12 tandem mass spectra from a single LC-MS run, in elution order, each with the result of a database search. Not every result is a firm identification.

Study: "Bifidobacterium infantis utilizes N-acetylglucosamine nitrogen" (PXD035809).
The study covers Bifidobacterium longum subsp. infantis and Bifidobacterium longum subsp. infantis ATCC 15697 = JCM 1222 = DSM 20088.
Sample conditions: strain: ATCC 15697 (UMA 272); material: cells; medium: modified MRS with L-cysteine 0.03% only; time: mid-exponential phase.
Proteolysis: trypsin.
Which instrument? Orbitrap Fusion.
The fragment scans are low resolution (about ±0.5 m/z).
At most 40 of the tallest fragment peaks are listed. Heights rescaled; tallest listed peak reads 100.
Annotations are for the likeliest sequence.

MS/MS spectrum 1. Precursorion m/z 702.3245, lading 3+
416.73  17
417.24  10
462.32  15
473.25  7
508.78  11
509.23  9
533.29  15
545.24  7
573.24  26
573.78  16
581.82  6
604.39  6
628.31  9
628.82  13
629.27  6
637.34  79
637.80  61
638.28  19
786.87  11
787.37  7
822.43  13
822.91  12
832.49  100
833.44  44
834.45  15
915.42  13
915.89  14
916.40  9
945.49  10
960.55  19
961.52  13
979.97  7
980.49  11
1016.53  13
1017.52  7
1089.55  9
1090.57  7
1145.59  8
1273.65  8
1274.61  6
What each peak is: [(416.73, "y7^2"), (462.32, "y3"), (473.25, "b10^2"), (508.78, "b11^2"), (533.29, "y4"), (545.24, "y9^2"), (573.24, "b12^2"), (604.39, "y5"), (628.31, "b13-18^2"), (637.34, "b13^2"), (786.87, "b16^2"), (822.43, "b17^2"), (832.49, "y7"), (833.44, "y7 13C"), (915.89, "b18^2"), (945.49, "b10 or y17^2"), (960.55, "y8"), (961.52, "y8 13C"), (979.97, "b19^2"), (1016.53, "b11"), (1017.52, "b11 13C"), (1089.55, "y9"), (1090.57, "y9 13C"), (1145.59, "b12"), (1273.65, "b13"), (1274.61, "b13 13C")]
Sequence: SGANKTEGEAAEQPMAAWEK (prob. 65%); else SGANKAEGETAEQPMAAWEK (prob. 35%)

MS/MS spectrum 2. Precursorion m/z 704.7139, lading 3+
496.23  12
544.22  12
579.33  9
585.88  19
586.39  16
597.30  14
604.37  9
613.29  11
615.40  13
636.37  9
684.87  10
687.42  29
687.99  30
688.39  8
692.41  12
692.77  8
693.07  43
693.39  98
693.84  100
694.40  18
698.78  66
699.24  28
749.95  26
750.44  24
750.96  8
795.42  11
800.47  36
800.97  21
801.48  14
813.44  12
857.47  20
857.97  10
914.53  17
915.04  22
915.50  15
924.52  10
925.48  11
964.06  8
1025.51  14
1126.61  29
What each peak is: [(496.23, "b5-17"), (585.88, "y11^2"), (597.30, "b6-17"), (613.29, "b12^2"), (636.37, "y12^2"), (693.84, "y13^2"), (698.78, "precursor-18^3"), (749.95, "y14^2"), (800.47, "y15^2"), (857.47, "y16^2"), (914.53, "y17^2 or a9"), (924.52, "b9-18"), (925.48, "b9-17"), (964.06, "y18^2")]
Sequence: QGVNNTINTPVSDKELAALK (prob. 90%)
Source protein: L-lactate dehydrogenase 2 (ldh2, P0CW93)
Species: Bifidobacterium longum

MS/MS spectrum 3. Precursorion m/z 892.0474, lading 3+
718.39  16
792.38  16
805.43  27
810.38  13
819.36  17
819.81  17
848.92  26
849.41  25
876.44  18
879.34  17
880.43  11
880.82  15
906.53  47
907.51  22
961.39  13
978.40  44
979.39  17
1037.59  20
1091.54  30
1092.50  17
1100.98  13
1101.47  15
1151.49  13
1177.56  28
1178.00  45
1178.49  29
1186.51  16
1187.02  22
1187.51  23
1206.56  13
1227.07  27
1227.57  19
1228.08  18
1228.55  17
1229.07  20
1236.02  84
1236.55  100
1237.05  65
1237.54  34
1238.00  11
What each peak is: [(718.39, "y7"), (792.38, "y16^2"), (805.43, "y8"), (810.38, "b17-18^2"), (819.36, "b17^2"), (848.92, "y17^2"), (879.34, "b9"), (880.43, "b9 13C"), (906.53, "y9"), (907.51, "y9 13C"), (961.39, "b10-17"), (978.40, "b10"), (979.39, "b10 13C"), (1037.59, "y10"), (1091.54, "b11"), (1092.50, "b11 13C"), (1177.56, "b24-18^2"), (1178.49, "a12"), (1186.51, "b24^2"), (1206.56, "b12"), (1227.07, "b25-18^2"), (1236.02, "b25^2")]
Sequence: AEASDC[+45.9877]ANAVLDGSDATMTSNETAVGK (prob. 90%)
Source protein: Pyruvate kinase (Blon_1745, B7GSZ0)
Species: Bifidobacterium longum

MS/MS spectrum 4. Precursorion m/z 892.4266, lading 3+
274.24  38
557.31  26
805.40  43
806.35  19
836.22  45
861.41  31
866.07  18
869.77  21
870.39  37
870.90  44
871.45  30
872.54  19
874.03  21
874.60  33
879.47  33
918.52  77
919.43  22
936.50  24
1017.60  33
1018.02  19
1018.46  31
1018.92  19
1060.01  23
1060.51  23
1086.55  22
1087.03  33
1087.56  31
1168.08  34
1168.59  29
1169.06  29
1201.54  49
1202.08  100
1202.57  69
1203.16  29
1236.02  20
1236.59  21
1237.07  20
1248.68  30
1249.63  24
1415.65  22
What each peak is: [(274.24, "y2"), (557.31, "y5"), (805.40, "y7"), (806.35, "y7 13C"), (879.47, "b17^2"), (918.52, "y8"), (919.43, "y8 13C"), (1017.60, "y9"), (1018.02, "y19^2"), (1060.01, "b20^2"), (1086.55, "y20^2"), (1087.56, "a10"), (1168.08, "y21^2"), (1201.54, "b23^2"), (1415.65, "b14")]
Sequence: AVGLYHMVDEAGGDDKVLC[+45.9877]VPADVR (prob. 90%)
Source protein: Inorganic pyrophosphatase (ppa, B7GTW6)
Species: Bifidobacterium longum

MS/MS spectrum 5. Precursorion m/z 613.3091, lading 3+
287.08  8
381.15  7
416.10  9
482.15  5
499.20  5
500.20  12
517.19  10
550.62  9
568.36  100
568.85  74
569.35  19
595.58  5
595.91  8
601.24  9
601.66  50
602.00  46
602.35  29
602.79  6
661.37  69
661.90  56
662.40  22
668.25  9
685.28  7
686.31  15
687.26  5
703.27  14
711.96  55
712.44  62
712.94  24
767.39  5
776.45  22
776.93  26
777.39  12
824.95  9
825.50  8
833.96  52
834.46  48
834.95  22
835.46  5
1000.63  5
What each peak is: [(287.08, "b3"), (416.10, "b4"), (499.20, "b5-18"), (500.20, "b5-17"), (517.19, "b5"), (568.36, "y11^2"), (661.37, "y12^2"), (685.28, "b6-18"), (686.31, "b6-17"), (687.26, "b6-17 13C"), (703.27, "b6"), (711.96, "y13^2"), (776.45, "y14^2"), (824.95, "y15-18^2"), (833.96, "y15^2"), (1000.63, "b9")]
Sequence: GNDETWPSLEHLVAAAK (prob. 90%)
Source protein: 5-methyltetrahydropteroyltriglutamate--homocysteine methyltransferase (metE, B7GRV8)
Species: Bifidobacterium longum

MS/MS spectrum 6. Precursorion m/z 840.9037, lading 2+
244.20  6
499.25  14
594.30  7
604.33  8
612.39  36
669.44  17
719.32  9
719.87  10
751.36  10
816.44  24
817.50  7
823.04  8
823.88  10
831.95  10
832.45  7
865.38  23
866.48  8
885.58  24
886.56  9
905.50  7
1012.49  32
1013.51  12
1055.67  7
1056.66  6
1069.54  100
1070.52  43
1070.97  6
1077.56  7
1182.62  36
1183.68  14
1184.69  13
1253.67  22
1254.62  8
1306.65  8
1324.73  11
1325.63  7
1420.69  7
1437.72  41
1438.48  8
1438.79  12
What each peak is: [(499.25, "b5"), (594.30, "b6-18"), (604.33, "y5"), (612.39, "b6"), (669.44, "b7"), (719.32, "y13^2"), (751.36, "y6"), (816.44, "b8"), (817.50, "b8 13C"), (831.95, "precursor-18^2"), (865.38, "y7"), (866.48, "y7 13C"), (1012.49, "y8"), (1013.51, "y8 13C"), (1069.54, "y9"), (1070.52, "y9 13C"), (1077.56, "b10"), (1182.62, "y10"), (1183.68, "y10 13C"), (1253.67, "y11"), (1254.62, "y11 13C"), (1306.65, "b12"), (1324.73, "y12"), (1325.63, "y12 13C"), (1437.72, "y13")]
Sequence: DQLAALGFNFDNMPK (prob. 99%)
Source protein: MIP18 family-like domain-containing protein (Blon_1589, B7GS88)
Species: Bifidobacterium longum

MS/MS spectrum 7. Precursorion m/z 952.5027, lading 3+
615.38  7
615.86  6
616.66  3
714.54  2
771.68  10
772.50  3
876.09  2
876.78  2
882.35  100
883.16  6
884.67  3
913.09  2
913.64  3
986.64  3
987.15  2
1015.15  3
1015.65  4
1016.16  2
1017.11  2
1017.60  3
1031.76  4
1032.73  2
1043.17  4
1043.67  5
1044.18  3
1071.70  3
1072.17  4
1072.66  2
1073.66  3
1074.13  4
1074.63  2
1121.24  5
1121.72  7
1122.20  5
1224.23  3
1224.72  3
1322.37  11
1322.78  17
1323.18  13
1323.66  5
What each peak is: [(714.54, "y6"), (771.68, "y7"), (772.50, "y7 13C"), (884.67, "y8"), (913.09, "b17^2"), (986.64, "b18^2"), (1017.11, "y18^2"), (1031.76, "y9"), (1032.73, "y9 13C"), (1043.17, "b19^2"), (1071.70, "b20^2"), (1073.66, "y19^2"), (1224.23, "y22^2"), (1322.37, "y24^2")]
Sequence: IVPVSTLLDGEYGEHDVFLGVPTELR (prob. 90%)
Source protein: L-lactate dehydrogenase 1 (ldh1, P59050)
Species: Bifidobacterium longum

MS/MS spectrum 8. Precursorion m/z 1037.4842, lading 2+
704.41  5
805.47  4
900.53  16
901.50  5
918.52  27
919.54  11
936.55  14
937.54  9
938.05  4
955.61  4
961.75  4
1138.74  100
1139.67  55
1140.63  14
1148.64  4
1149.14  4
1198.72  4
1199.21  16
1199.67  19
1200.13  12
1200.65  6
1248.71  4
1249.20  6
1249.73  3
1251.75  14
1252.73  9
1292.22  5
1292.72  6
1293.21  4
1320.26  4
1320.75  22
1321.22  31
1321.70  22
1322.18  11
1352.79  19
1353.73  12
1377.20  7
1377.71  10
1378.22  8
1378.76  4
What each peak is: [(704.41, "b7-18"), (805.47, "b8-18"), (918.52, "b9-18"), (919.54, "b9-18 13C"), (936.55, "b9"), (937.54, "b9 13C"), (1138.74, "y9"), (1139.67, "y9 13C"), (1251.75, "y10"), (1252.73, "y10 13C"), (1352.79, "y11"), (1353.73, "y11 13C")]
Sequence: TVTC[+45.9877]GDVTLPFEVNDYVR (prob. 60%); else something else (prob. 40%)

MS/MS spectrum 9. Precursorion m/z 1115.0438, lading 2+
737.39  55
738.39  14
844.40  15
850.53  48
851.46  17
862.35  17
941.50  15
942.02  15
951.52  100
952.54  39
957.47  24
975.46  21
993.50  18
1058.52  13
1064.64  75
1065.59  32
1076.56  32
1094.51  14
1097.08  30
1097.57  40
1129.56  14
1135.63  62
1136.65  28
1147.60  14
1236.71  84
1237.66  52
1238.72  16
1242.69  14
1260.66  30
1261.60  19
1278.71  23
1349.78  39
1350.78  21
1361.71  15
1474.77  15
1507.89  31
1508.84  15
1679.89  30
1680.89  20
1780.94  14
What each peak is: [(737.39, "y6"), (738.39, "y6 13C"), (850.53, "y7"), (851.46, "y7 13C"), (862.35, "b9-18"), (941.50, "y18^2"), (951.52, "y8"), (952.54, "y8 13C"), (975.46, "b10-18"), (993.50, "b10"), (1064.64, "y9"), (1065.59, "y9 13C"), (1076.56, "b11-18"), (1094.51, "b11"), (1135.63, "y10"), (1136.65, "y10 13C"), (1147.60, "b12-18"), (1236.71, "y11"), (1237.66, "y11 13C"), (1260.66, "b13-18"), (1261.60, "b13-18 13C"), (1278.71, "b13"), (1349.78, "y12"), (1350.78, "y12 13C"), (1361.71, "b14-18"), (1474.77, "b15-18"), (1507.89, "y14"), (1508.84, "y14 13C"), (1679.89, "y16"), (1680.89, "y16 13C"), (1780.94, "y17")]
Sequence: EFATTGDGTLTALTLC[+45.9877]NEVVK (prob. 90%)
Source protein: Phosphoglucosamine mutase (glmM, B7GUF2)
Species: Bifidobacterium longum

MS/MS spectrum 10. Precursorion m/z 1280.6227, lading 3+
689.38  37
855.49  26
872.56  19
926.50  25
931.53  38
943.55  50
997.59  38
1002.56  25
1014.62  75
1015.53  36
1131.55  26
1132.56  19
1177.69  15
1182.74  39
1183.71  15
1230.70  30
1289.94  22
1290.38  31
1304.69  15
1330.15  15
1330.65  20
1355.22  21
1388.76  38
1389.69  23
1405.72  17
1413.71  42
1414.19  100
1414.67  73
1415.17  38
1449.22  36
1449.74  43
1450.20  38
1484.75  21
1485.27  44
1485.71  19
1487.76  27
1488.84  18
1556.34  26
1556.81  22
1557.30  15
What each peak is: [(689.38, "y6"), (855.49, "b8-17"), (872.56, "b8"), (931.53, "y8"), (943.55, "b9"), (997.59, "b10-17"), (1002.56, "y9"), (1014.62, "b10"), (1015.53, "b10 13C"), (1131.55, "y10"), (1132.56, "y10 13C"), (1182.74, "b12"), (1183.71, "b12 13C"), (1230.70, "y11"), (1355.22, "b27^2"), (1388.76, "y13"), (1389.69, "y13 13C"), (1413.71, "y27^2"), (1449.22, "y28^2"), (1484.75, "y29^2"), (1487.76, "y14"), (1488.84, "y14 13C")]
Sequence: FVLNELGVAAPAPEESEDENAAVVSAVEAELGSDWPK (prob. 90%)
Source protein: Ketosynthase family 3 (KS3) domain-containing protein (Blon_2284, B7GNI6)
Species: Bifidobacterium longum

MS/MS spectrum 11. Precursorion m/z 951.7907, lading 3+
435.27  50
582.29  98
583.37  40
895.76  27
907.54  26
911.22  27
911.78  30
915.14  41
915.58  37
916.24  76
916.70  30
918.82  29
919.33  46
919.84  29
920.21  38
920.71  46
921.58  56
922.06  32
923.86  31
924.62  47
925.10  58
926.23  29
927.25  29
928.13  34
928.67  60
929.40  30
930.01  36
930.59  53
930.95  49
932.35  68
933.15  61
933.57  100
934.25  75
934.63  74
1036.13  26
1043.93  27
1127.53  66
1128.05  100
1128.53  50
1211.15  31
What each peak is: [(435.27, "y3"), (582.29, "y4"), (583.37, "y4 13C"), (1043.93, "b20^2")]
Sequence: AAGETLDLDAVQEAWESGIESVFPYR (prob. 60%); else something else (prob. 40%)

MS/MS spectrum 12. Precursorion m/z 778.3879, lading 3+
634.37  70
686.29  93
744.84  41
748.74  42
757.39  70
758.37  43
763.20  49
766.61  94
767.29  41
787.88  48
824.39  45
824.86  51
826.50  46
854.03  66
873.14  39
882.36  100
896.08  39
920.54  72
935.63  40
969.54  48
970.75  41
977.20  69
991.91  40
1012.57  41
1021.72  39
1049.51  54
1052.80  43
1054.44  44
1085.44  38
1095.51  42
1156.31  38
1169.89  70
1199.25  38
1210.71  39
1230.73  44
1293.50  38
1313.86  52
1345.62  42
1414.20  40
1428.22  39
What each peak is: [(686.29, "y6"), (757.39, "y7"), (758.37, "y7 13C"), (824.86, "b15^2"), (920.54, "y8"), (969.54, "b8"), (1054.44, "y19^2")]
Sequence: LLEIEEELGSTAQYAGYTAFK (prob. 90%)
Source protein: Enolase (eno, B7GTK2)
Species: Bifidobacterium longum